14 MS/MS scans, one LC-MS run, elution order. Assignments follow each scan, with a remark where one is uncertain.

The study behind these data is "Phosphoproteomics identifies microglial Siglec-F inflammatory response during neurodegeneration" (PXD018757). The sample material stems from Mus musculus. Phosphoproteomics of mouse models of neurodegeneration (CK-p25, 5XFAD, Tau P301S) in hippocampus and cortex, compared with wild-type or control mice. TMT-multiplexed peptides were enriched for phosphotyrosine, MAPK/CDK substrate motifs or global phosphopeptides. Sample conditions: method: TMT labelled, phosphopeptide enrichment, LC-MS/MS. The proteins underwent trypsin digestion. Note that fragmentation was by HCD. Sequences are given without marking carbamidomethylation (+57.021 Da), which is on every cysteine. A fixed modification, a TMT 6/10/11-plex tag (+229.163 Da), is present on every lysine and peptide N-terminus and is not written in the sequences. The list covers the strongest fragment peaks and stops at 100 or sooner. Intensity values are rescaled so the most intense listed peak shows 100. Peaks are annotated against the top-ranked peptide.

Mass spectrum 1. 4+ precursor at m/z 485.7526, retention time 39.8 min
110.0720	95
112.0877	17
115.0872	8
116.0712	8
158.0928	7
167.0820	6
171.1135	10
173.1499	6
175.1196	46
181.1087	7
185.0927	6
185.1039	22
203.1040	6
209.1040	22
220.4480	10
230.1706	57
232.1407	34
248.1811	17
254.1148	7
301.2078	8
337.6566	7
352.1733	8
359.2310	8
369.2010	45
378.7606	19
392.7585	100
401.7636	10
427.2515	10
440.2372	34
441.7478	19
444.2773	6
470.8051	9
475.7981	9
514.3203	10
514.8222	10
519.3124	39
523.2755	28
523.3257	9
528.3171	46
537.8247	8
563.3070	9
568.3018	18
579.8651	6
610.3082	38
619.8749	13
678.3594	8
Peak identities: 175.1196 (y1) | 232.1407 (y2) | 369.2010 (y3) | 185.1039 (y3^2) | 440.2372 (y4) | 337.6566 (y6^2) | 301.2078 (b1) | 441.7478 (b4^2) | 158.0928 (y1-NH3) | 352.1733 (y3-NH3) | 523.2755 (y5-CH4SO) | 610.3082 (y6-CH4SO) | 427.2515 (b3-H3PO4) | 392.7585 (b4-H3PO4^2) | 528.3171 (b7-H3PO4^2) | 568.3018 (b7-H2O^2) | 167.0820 (internal-PS-H2O) | 181.1087 (internal-AH-CO) | 185.0927 (internal-PS) | 209.1040 (internal-AH) | 110.0720 (imm(H)) | 112.0877 (imm(R-NH3)) | 230.1706 (whole tag)
Peptide matches:
* AGS(ph)KPSSLSM(ox)AHGR, probability 75%
* AGSKPSS(ph)LSM(ox)AHGR, probability 15%
* AGSKPS(ph)SLSM(ox)AHGR, probability 5%
Source protein: Protein bassoon (Bsn, O88737)
Organism: Mus musculus
Neutral mass: 1938.981 Da

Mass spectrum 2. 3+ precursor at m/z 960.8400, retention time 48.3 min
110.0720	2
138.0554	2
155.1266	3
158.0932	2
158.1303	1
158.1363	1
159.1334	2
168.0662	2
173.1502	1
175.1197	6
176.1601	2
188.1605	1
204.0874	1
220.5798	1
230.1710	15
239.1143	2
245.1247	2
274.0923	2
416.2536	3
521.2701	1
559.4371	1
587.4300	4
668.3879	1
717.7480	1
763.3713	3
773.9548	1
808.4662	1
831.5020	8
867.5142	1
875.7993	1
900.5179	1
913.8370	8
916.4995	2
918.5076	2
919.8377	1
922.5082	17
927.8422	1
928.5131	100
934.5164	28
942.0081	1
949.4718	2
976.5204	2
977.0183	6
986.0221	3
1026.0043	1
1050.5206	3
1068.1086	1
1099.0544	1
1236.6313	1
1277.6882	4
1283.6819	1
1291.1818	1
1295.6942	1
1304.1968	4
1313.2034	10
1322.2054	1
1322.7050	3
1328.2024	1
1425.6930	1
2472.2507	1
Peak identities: 175.1197 (y1) | 521.2701 (y5) | 763.3713 (y7) | 949.4718 (y9) | 1050.5206 (y10) | 1236.6313 (y12) | 942.0081 (y16^2) | 587.4300 (b1) | 831.5020 (b3) | 416.2536 (b3^2) | 158.0932 (y1-NH3) | 245.1247 (y2-NH3) | 976.5204 (y17-H3PO4^2) | 900.5179 (b4-H3PO4) | 773.9548 (b8-H3PO4^2) | 559.4371 (a1) | 230.1710 (whole tag)
Peptide matches:
* KEDS(ph)KTSTSVTSVNQASTSR, probability 80%
* none of these, probability 20%
Neutral mass: 2879.498 Da

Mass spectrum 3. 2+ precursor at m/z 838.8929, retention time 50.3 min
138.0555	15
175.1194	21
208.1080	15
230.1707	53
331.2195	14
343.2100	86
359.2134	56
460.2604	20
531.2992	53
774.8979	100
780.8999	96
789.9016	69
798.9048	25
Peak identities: 175.1194 (y1) | 343.2100 (y3) | 359.2134 (b1) | 460.2604 (b2) | 531.2992 (b3) | 331.2195 (a1) | 789.9016 (precursor-H3PO4^2) | 230.1707 (whole tag)
Peptide matches:
* ETAPTSTYSS(ph)PAR, probability 55%
* ETAPTS(ph)TYSSPAR, probability 10%
* ETAPT(ph)STYSSPAR, probability 5%
* ETAPTSTYS(ph)SPAR, probability 5%
* none of these, probability 25%
Neutral mass: 1675.771 Da

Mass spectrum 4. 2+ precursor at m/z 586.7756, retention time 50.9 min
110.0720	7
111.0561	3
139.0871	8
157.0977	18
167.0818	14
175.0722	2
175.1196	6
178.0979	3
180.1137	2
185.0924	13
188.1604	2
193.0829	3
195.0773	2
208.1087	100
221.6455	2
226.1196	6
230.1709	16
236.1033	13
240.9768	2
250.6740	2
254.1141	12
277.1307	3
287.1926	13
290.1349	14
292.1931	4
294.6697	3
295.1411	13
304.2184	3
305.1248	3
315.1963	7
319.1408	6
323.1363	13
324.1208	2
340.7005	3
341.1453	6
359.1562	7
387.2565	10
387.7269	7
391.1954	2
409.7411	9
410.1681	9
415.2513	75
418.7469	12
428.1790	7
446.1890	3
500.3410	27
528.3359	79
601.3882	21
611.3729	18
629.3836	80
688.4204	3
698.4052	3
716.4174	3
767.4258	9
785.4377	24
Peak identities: 193.0829 (y2) | 290.1349 (y3) | 287.1926 (b1) | 415.2513 (b2) | 528.3359 (b3) | 629.3836 (b4) | 716.4174 (b5) | 175.0722 (y2-H2O) | 359.1562 (y4-H3PO4) | 446.1890 (y5-H3PO4) | 611.3729 (b4-H2O) | 698.4052 (b5-H2O) | 785.4377 (b6-H3PO4) | 387.2565 (a2) | 500.3410 (a3) | 601.3882 (a4) | 688.4204 (a5) | 157.0977 (internal-PS-CO) | 167.0818 (internal-PS-H2O) | 185.0924 (internal-PS) | 230.1709 (whole tag)
Peptide matches:
* GQLTSS(ph)PSS, probability 99%
Elemental formula: C42[13C]4H79N11[15N]O21P
Bond coverage: 7 of 8
Neutral mass: 1171.537 Da

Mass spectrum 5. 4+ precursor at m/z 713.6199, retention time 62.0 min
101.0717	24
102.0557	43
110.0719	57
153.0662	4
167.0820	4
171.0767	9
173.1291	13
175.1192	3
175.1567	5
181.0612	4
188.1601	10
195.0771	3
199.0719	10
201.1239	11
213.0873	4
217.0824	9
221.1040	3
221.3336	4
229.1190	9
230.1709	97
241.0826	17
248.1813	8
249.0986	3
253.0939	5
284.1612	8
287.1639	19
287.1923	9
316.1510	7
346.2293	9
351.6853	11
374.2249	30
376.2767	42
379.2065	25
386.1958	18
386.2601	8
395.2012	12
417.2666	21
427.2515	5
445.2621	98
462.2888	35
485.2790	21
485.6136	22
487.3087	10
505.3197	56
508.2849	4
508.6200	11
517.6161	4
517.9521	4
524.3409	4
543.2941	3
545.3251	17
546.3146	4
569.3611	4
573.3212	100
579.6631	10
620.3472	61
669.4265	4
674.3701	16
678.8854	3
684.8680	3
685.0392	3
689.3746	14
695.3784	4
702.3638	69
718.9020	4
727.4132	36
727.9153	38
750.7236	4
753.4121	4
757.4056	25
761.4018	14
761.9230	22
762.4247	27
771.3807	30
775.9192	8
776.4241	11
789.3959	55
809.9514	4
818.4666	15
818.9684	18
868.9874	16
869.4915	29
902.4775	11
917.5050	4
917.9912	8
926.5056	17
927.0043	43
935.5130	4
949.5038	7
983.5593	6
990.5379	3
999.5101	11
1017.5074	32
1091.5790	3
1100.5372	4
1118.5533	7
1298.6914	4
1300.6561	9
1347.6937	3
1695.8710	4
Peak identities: 376.2767 (y1) | 505.3197 (y2) | 620.3472 (y3) | 757.4056 (y4) | 379.2065 (y4^2) | 999.5101 (y6) | 678.8854 (y7^2) | 727.4132 (y8^2) | 485.2790 (y8^3) | 287.1923 (b1) | 374.2249 (b2) | 445.2621 (b3) | 573.3212 (b4) | 702.3638 (b5) | 789.3959 (b6) | 902.4775 (b7) | 1017.5074 (b8) | 1118.5533 (b9) | 487.3087 (y2-H2O) | 718.9020 (y8-NH3^2) | 761.9230 (y9-H3PO4^2) | 818.4666 (y10-H3PO4^2) | 868.9874 (y11-H3PO4^2) | 926.5056 (y12-H3PO4^2) | 427.2515 (b3-H2O) | 771.3807 (b6-H2O) | 1100.5372 (b9-H2O) | 1300.6561 (b11-H3PO4) | 346.2293 (a2) | 417.2666 (a3) | 545.3251 (a4) | 674.3701 (a5) | 761.4018 (a6) | 173.1291 (internal-SL-CO) | 199.0719 (internal-ES-H2O) | 201.1239 (internal-SL) | 217.0824 (internal-ES) | 229.1190 (internal-LD) | 253.0939 (internal-HD) | 316.1510 (internal-SLD) | 569.3611 (internal-PKN) | 949.5038 (internal-PKNQHD) | 101.0717 (imm(Q)) | 102.0557 (imm(E)) | 110.0719 (imm(H)) | 230.1709 (whole tag) | 485.6136 (y8^3 iso1) | 727.9153 (y8^2 iso1) | 762.4247 (y9-H3PO4^2 iso1) | 818.9684 (y10-H3PO4^2 iso1) | 869.4915 (y11-H3PO4^2 iso1)
Peptide matches:
* GSAQESLDTIS(ph)PKNQHDEK, probability 99%
Elemental formula: C109[13C]12H199N29[15N]3O44P
Bond coverage: 16 of 18
Source protein: Microtubule-associated protein 2 (Map2, P20357)
Organism: Mus musculus
Neutral mass: 2850.450 Da

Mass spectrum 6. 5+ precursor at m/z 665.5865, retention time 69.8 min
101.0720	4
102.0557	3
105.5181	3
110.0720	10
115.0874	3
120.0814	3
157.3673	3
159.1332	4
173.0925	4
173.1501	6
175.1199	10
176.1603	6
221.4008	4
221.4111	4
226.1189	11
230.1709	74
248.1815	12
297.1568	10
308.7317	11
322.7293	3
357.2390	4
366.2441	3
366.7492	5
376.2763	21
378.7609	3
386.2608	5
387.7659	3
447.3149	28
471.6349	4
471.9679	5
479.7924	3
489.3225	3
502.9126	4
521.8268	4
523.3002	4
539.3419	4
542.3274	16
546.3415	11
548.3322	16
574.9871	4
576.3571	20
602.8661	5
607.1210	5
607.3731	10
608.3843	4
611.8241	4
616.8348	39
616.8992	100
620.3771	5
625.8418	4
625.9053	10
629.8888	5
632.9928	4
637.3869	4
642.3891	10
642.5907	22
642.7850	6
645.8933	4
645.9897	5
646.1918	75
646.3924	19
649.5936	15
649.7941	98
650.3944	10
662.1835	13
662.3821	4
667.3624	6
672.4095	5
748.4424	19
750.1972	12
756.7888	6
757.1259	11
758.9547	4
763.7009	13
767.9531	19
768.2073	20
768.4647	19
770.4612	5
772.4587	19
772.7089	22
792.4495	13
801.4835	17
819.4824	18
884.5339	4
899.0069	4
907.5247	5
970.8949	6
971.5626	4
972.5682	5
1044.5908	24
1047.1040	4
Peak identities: 376.2763 (y1) | 447.3149 (y2) | 576.3571 (y3) | 748.4424 (y5) | 819.4824 (y6) | 1044.5908 (y8) | 801.4835 (y11^2) | 907.5247 (y13^2) | 756.7888 (y15^3) | 322.7293 (b2^2) | 366.2441 (b3^2) | 574.9871 (b10^3) | 899.0069 (y13-NH3^2) | 357.2390 (b3-H2O^2) | 479.7924 (b6-H3PO4^2) | 645.9897 (precursor-H3PO4^5) | 662.1835 (precursor-NH3^5) | 101.0720 (imm(Q)) | 102.0557 (imm(E)) | 230.1709 (whole tag) | 662.3821 (precursor-NH3^5 iso1) | 757.1259 (y15^3 iso1)
Peptide matches:
* GKSASS(ph)PKPDTKVPQATAEAK, probability 55%
* GKSAS(ph)SPKPDTKVPQATAEAK, probability 25%
* GKS(ph)ASSPKPDTKVPQATAEAK, probability 20%
Source protein: Cell cycle exit and neuronal differentiation protein 1 (Cend1, Q9JKC6)
Organism: Mus musculus
Neutral mass: 3322.896 Da

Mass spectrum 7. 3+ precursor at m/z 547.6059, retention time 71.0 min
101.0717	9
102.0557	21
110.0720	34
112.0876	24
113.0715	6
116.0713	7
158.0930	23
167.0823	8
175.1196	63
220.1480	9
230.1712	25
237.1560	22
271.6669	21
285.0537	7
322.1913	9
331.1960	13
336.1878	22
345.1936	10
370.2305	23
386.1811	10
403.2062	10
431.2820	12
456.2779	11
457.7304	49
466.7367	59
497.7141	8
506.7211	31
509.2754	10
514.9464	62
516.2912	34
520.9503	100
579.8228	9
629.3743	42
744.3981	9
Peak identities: 175.1196 (y1) | 403.2062 (y3) | 516.2912 (y4) | 629.3743 (y5) | 744.3981 (y6) | 237.1560 (b2^2) | 506.7211 (b6^2) | 158.0930 (y1-NH3) | 386.1811 (y3-NH3) | 456.2779 (b2-NH3) | 271.6669 (b3-H3PO4^2) | 336.1878 (b4-H3PO4^2) | 457.7304 (b6-H3PO4^2) | 497.7141 (b6-H2O^2) | 514.9464 (precursor-H3PO4^3) | 101.0717 (imm(Q)) | 102.0557 (imm(E)) | 112.0876 (imm(R-NH3)) | 230.1712 (whole tag)
Peptide matches:
* SRS(ph)EQDLLNNR, probability 98%
Elemental formula: C60[13C]4H111N21[15N]O26P
Bond coverage: 6 of 10
Source protein: Ankyrin repeat domain-containing protein 55 (Ankrd55, Q8BLD6)
Organism: Mus musculus
Neutral mass: 1639.796 Da

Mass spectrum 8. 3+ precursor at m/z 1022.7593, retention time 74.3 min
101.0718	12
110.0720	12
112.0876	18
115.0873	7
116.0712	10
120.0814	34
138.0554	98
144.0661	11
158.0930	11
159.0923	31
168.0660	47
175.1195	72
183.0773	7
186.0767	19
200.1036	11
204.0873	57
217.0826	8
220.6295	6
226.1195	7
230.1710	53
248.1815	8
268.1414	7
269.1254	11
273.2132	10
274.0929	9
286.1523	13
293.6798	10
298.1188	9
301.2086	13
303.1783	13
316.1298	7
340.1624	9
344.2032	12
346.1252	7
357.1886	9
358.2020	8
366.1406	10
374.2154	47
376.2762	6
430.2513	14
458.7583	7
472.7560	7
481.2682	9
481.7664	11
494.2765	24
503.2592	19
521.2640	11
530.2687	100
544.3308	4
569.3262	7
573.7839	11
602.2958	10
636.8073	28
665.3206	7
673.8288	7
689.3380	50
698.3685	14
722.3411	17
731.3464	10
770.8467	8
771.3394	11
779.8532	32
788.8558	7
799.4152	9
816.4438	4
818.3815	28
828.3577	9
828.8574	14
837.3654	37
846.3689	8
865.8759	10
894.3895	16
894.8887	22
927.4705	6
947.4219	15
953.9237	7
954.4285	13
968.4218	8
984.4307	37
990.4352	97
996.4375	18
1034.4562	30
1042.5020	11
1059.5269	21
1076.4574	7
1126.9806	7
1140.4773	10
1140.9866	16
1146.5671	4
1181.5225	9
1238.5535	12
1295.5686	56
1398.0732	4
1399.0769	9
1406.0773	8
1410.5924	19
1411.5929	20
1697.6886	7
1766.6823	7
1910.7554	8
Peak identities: 175.1195 (y1) | 303.1783 (y2) | 374.2154 (y3) | 503.2592 (y4) | 689.3380 (y5) | 818.3815 (y6) | 947.4219 (y7) | 1034.4562 (y8) | 1181.5225 (y9) | 1238.5535 (y10) | 1295.5686 (y11) | 1410.5924 (y12) | 301.2086 (b1) | 430.2513 (b2) | 293.6798 (b3^2) | 358.2020 (b4^2) | 816.4438 (b5) | 472.7560 (b6^2) | 1059.5269 (b7) | 530.2687 (b7^2) | 1146.5671 (b8) | 573.7839 (b8^2) | 602.2958 (b9^2) | 158.0930 (y1-NH3) | 286.1523 (y2-NH3) | 357.1886 (y3-NH3) | 569.3262 (b3-NH3) | 698.3685 (b4-NH3) | 799.4152 (b5-NH3) | 927.4705 (b6-NH3) | 1042.5020 (b7-NH3) | 521.2640 (b7-H2O^2) | 636.8073 (b10-H3PO4^2) | 665.3206 (b11-H3PO4^2) | 722.3411 (b12-H3PO4^2) | 779.8532 (b13-H3PO4^2) | 837.3654 (b14-H3PO4^2) | 865.8759 (b15-H3PO4^2) | 894.3895 (b16-H3PO4^2) | 1140.4773 (b20-H3PO4^2) | 273.2132 (a1) | 200.1036 (internal-AQ) | 217.0826 (internal-SE) | 298.1188 (internal-EW-H2O) | 316.1298 (internal-EW) | 346.1252 (internal-SEE) | 101.0718 (imm(Q)) | 112.0876 (imm(R-NH3)) | 120.0814 (imm(F)) | 159.0923 (imm(W)) | 230.1710 (whole tag) | 894.8887 (b16-H3PO4^2 iso1) | 1140.9866 (b20-H3PO4^2 iso1) | 1411.5929 (y12 iso1)
Peptide matches:
* AERETQDSGS(ph)GNDDGGFSEEWEAQR, probability 99%
Elemental formula: C118[13C]4H182N36[15N]O54P
Bond coverage: 21 of 24
Source protein: Presenilin-1 (Psen1, P49769)
Organism: Mus musculus
Neutral mass: 3065.256 Da

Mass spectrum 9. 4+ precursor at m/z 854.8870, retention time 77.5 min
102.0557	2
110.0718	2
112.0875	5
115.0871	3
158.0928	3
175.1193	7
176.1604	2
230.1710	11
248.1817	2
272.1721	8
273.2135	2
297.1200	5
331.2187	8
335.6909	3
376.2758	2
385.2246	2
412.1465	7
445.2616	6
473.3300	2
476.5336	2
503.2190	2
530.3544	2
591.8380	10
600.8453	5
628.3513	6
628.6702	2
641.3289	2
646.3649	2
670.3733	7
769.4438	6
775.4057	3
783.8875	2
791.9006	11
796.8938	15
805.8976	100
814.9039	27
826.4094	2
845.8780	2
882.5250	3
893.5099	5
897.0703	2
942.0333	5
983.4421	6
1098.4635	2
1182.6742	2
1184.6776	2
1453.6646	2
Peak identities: 175.1193 (y1) | 445.2616 (b2) | 670.3733 (b4) | 769.4438 (b5) | 882.5250 (b6) | 158.0928 (y1-NH3) | 102.0557 (imm(E)) | 112.0875 (imm(R-NH3)) | 230.1710 (whole tag)
Peptide matches:
* SQPQVLVEQSQSASGRDS(ph)DTDVEEESSGR, probability 10%
* SQPQVLVEQSQSASGRDSDTDVEEES(ph)SGR, probability 10%
* SQPQVLVEQS(ph)QSASGRDSDTDVEEESSGR, probability 10%
* SQPQVLVEQSQS(ph)ASGRDSDTDVEEESSGR, probability 10%
* none of these, probability 60%
Neutral mass: 3415.519 Da

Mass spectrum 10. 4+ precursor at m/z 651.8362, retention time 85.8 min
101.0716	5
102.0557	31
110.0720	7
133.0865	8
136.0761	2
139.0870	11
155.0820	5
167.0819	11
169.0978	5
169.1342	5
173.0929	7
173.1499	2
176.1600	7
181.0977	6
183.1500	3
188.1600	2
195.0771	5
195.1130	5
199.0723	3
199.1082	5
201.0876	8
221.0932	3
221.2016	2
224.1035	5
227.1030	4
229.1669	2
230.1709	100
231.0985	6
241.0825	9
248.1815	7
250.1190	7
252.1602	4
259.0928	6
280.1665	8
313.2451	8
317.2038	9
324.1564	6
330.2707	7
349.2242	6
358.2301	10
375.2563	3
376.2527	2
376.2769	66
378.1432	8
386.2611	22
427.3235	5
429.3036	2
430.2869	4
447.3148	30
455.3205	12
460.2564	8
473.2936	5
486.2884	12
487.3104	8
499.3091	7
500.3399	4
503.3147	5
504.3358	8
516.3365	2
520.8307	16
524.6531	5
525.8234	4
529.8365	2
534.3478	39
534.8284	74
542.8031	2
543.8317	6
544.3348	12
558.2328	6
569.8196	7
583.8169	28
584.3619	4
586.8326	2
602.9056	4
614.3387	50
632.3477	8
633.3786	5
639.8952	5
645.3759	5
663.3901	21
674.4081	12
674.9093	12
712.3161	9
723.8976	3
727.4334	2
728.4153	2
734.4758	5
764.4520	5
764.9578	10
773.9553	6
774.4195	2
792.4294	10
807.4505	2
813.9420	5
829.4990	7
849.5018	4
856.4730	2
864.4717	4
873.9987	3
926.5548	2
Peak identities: 376.2769 (y1) | 447.3148 (y2) | 534.3478 (y3) | 663.3901 (y4) | 792.4294 (y5) | 317.2038 (b1) | 430.2869 (b2) | 712.3161 (b4) | 583.8169 (b6^2) | 632.3477 (b7^2) | 429.3036 (y2-H2O) | 516.3365 (y3-H2O) | 645.3759 (y4-H2O) | 774.4195 (y5-H2O) | 849.5018 (y12-H3PO4^2) | 499.3091 (b3-H3PO4) | 614.3387 (b4-H3PO4) | 534.8284 (b6-H3PO4^2) | 639.8952 (b8-H3PO4^2) | 378.1432 (internal-PLS(ph)) | 102.0557 (imm(E)) | 230.1709 (whole tag)
Peptide matches:
* SLS(ph)DPKPLS(ph)PTAEESAK, probability 90%
* SLS(ph)DPKPLSPT(ph)AEESAK, probability 5%
Elemental formula: C99[13C]12H187N22[15N]3O41P2
Bond coverage: 10 of 16
Source protein: Protein bassoon (Bsn, O88737)
Organism: Mus musculus
Neutral mass: 2603.316 Da

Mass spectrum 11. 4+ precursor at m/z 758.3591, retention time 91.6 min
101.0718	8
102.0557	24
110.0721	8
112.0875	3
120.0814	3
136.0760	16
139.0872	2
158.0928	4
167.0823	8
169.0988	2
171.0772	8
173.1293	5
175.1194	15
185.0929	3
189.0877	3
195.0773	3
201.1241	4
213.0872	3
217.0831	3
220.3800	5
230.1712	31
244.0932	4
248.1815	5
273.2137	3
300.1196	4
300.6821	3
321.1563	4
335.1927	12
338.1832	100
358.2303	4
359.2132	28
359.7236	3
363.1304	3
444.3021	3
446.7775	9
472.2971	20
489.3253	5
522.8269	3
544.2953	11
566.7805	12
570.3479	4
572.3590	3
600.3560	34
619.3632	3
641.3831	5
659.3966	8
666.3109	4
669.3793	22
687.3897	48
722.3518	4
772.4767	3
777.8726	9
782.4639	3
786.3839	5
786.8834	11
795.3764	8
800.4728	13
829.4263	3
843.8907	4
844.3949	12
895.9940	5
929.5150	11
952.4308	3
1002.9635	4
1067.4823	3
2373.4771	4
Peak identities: 175.1194 (y1) | 338.1832 (y2) | 566.7805 (y10^2) | 359.2132 (b1) | 472.2971 (b2) | 600.3560 (b3) | 687.3897 (b4) | 800.4728 (b5) | 929.5150 (b6) | 158.0928 (y1-NH3) | 321.1563 (y2-NH3) | 722.3518 (y13-H3PO4^2) | 786.3839 (y14-H3PO4^2) | 843.8907 (y15-H3PO4^2) | 669.3793 (b4-H2O) | 782.4639 (b5-H2O) | 444.3021 (a2) | 572.3590 (a3) | 659.3966 (a4) | 772.4767 (a5) | 167.0823 (internal-SP-H2O) | 169.0988 (internal-PA) | 171.0772 (internal-TS-H2O) | 173.1293 (internal-SL-CO) | 185.0929 (internal-SP) | 189.0877 (internal-TS) | 201.1241 (internal-SL) | 217.0831 (internal-SE) | 244.0932 (internal-DQ) | 101.0718 (imm(Q)) | 102.0557 (imm(E)) | 112.0875 (imm(R-NH3)) | 136.0760 (imm(Y)) | 230.1712 (whole tag)
Peptide matches:
* EIQSLETSEDQLS(ph)EPRSPANGDYR, probability 85%
* EIQSLETSEDQLSEPRS(ph)PANGDYR, probability 15%
Elemental formula: C120[13C]4H198N34[15N]O51P
Bond coverage: 9 of 23
Source protein: Transmembrane protein 108 (Tmem108, Q8BHE4)
Organism: Mus musculus
Neutral mass: 3029.407 Da

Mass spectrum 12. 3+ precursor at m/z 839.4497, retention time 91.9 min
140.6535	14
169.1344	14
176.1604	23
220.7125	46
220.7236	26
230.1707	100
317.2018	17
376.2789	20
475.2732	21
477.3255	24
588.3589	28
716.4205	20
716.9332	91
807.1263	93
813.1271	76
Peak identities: 376.2789 (y1) | 477.3255 (y2) | 317.2018 (b1) | 475.2732 (b3) | 588.3589 (b4) | 716.4205 (b5) | 230.1707 (whole tag)
Peptide matches:
* SSAIQMGT(ph)PELEKETK, probability 90%
Elemental formula: C97[13C]12H186N22[15N]3O37PS
Bond coverage: 6 of 15
Source protein: A-kinase anchor protein 5 (Akap5, D3YVF0)
Organism: Mus musculus
Neutral mass: 2515.327 Da

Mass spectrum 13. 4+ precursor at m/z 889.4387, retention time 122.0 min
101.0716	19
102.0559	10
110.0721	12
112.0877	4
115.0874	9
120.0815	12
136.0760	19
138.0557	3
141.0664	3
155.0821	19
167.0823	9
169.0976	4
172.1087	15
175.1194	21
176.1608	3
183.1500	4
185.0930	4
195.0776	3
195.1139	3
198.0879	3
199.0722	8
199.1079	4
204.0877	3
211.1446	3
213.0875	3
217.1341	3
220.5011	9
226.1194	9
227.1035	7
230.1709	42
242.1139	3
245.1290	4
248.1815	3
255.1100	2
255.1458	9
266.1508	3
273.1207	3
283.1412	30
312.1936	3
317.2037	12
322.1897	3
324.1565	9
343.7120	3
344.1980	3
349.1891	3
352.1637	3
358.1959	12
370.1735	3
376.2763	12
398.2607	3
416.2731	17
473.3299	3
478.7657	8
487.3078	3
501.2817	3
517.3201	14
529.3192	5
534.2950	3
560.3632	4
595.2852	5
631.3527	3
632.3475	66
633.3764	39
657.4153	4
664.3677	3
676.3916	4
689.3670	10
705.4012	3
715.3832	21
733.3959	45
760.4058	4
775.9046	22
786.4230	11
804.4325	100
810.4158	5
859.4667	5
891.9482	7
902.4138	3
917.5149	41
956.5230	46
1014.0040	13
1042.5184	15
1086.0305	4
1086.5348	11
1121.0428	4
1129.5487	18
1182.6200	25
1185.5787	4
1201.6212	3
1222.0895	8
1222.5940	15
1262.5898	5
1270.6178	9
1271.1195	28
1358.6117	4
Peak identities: 175.1194 (y1) | 322.1897 (y2) | 633.3764 (y5) | 859.4667 (y7) | 956.5230 (y8) | 478.7657 (y8^2) | 1182.6200 (y10) | 775.9046 (y13^2) | 317.2037 (b1) | 416.2731 (b2) | 517.3201 (b3) | 632.3475 (b4) | 733.3959 (b5) | 804.4325 (b6) | 917.5149 (b7) | 1129.5487 (b19^2) | 810.4158 (y14-H3PO4^2) | 891.9482 (y15-H3PO4^2) | 1014.0040 (y17-H3PO4^2) | 1042.5184 (y18-H3PO4^2) | 1086.0305 (y19-H3PO4^2) | 1222.0895 (y22-H3PO4^2) | 1270.6178 (y23-H3PO4^2) | 398.2607 (b2-H2O) | 715.3832 (b5-H2O) | 786.4230 (b6-H2O) | 705.4012 (a5) | 1185.5787 (precursor^3) | 155.0821 (internal-PG) | 183.1500 (internal-LP-CO) | 185.0930 (internal-DP-CO) | 195.1139 (internal-PP) | 199.1079 (internal-PE-CO) | 211.1446 (internal-LP) | 213.0875 (internal-DP) | 217.1341 (internal-PF-CO) | 227.1035 (internal-PE) | 242.1139 (internal-SGP) | 245.1290 (internal-PF) | 255.1100 (internal-GQS-H2O) | 273.1207 (internal-GQS) | 283.1412 (internal-PGQ) | 312.1936 (internal-PLT) | 324.1565 (internal-PEP) | 370.1735 (internal-PGQS) | 534.2950 (internal-PPEPL) | 595.2852 (internal-PRDPE) | 101.0716 (imm(Q)) | 102.0559 (imm(E)) | 112.0877 (imm(R-NH3)) | 120.0815 (imm(F)) | 136.0760 (imm(Y)) | 230.1709 (whole tag) | 1222.5940 (y22-H3PO4^2 iso1)
Peptide matches:
* SVTDTALPGQSSGPFYS(ph)PRDPEPPEPLTFR, probability 99%
Elemental formula: C153[13C]4H238N38[15N]O53P
Bond coverage: 15 of 29
Source protein: Protein bassoon (Bsn, O88737)
Organism: Mus musculus
Neutral mass: 3553.726 Da

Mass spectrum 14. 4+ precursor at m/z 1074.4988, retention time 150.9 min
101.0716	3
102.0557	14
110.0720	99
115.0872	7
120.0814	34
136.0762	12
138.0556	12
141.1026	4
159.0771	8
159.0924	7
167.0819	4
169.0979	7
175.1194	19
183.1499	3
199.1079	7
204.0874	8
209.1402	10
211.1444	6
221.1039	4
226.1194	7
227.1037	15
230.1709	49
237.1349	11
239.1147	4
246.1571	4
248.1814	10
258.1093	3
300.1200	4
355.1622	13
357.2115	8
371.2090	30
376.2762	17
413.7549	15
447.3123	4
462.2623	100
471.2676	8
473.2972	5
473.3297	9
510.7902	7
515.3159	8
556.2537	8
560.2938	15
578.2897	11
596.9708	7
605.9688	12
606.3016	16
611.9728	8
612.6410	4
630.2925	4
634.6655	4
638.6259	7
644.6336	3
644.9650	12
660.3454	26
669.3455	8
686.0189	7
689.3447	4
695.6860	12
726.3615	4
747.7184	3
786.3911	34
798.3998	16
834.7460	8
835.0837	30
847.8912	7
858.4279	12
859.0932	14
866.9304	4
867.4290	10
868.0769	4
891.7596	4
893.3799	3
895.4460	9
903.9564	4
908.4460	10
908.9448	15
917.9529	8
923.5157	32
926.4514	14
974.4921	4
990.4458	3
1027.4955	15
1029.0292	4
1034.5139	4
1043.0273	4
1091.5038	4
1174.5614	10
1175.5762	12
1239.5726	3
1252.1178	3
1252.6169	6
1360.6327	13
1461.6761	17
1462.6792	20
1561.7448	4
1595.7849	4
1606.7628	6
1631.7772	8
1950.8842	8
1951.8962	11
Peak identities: 175.1194 (y1) | 246.1571 (y2) | 560.2938 (y4) | 689.3447 (y5) | 786.3911 (y6) | 990.4458 (y8) | 1091.5038 (y9) | 868.0769 (y23^3) | 515.3159 (b2) | 371.2090 (b4^2) | 644.6336 (b14^3) | 926.4514 (y8-CH4SO) | 1027.4955 (y9-CH4SO) | 1174.5614 (y10-CH4SO) | 1360.6327 (y12-CH4SO) | 1461.6761 (y13-CH4SO) | 1631.7772 (y15-CH4SO) | 923.5157 (b6-H3PO4) | 462.2623 (b6-H3PO4^2) | 510.7902 (b7-H3PO4^2) | 660.3454 (b10-H3PO4^2) | 1595.7849 (b12-H3PO4) | 798.3998 (b12-H3PO4^2) | 866.9304 (b13-H3PO4^2) | 300.1200 (internal-PSD) | 355.1622 (internal-PEQ) | 101.0716 (imm(Q)) | 102.0557 (imm(E)) | 110.0720 (imm(H)) | 120.0814 (imm(F)) | 159.0924 (imm(W)) | 230.1709 (whole tag) | 1462.6792 (y13-CH4SO iso1)
Peptide matches:
* ERPEIS(ph)PPSDFEHTIHVGFDAVTGEFTGM(ox)PEQWAR, probability 90%
Elemental formula: C185[13C]4H278N48[15N]O62PS
Bond coverage: 11 of 34
Source protein: Serine/threonine-protein kinase PAK 2 (Pak2, Q8CIN4)
Organism: Mus musculus
Neutral mass: 4293.966 Da